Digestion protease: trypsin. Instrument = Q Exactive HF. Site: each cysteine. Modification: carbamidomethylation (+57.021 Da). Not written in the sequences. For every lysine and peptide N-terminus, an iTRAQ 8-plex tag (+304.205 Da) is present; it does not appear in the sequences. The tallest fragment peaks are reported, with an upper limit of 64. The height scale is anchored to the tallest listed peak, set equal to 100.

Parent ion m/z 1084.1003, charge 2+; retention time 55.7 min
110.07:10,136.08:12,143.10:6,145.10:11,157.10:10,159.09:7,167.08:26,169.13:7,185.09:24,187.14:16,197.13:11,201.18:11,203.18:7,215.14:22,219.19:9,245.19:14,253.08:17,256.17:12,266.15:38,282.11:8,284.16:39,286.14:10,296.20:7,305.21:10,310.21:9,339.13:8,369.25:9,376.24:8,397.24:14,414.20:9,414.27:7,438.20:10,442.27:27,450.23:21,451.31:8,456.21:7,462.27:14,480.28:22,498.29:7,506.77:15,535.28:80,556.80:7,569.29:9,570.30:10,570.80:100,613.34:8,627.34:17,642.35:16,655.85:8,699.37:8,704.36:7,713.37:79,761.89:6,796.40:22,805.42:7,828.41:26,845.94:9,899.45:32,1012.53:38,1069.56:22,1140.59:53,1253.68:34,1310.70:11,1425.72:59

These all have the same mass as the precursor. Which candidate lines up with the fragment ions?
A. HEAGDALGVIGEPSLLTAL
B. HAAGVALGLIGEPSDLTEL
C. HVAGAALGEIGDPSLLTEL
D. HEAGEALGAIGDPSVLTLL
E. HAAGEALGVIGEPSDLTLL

(D)
The matched b and y ions number 3 for A, 1 for B, 1 for C, 17 for D and 2 for E.

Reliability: near certain
Annotated peaks: 570.80 b9^2 | 713.37 b12^2 | 1425.72 b12 | 1140.59 b9 | 284.16 internal PSV | 266.15 internal PSV-H2O | 1012.53 b7 | 1253.68 b10 | 899.45 b6 | 442.27 b1 | 828.41 b5 | 167.08 internal PS-H2O | 185.09 internal PS | 1069.56 b8 | 215.14 internal LT | 796.40 b14-H2O^2 | 627.34 b10^2 | 642.35 b3 | 187.14 internal LT-CO | 397.24 internal PSVL | 245.19 y2 | 197.13 internal LT-H2O | 1310.70 b11 | 286.14 internal IGD | 110.07 imm. H | 305.21 intact tag | 157.10 internal PS-CO | 845.94 b15-H2O^2 | 655.85 b11^2 | 699.37 b4 | 498.29 internal PSVLT | 704.36 b12-H2O^2 | 761.89 b13^2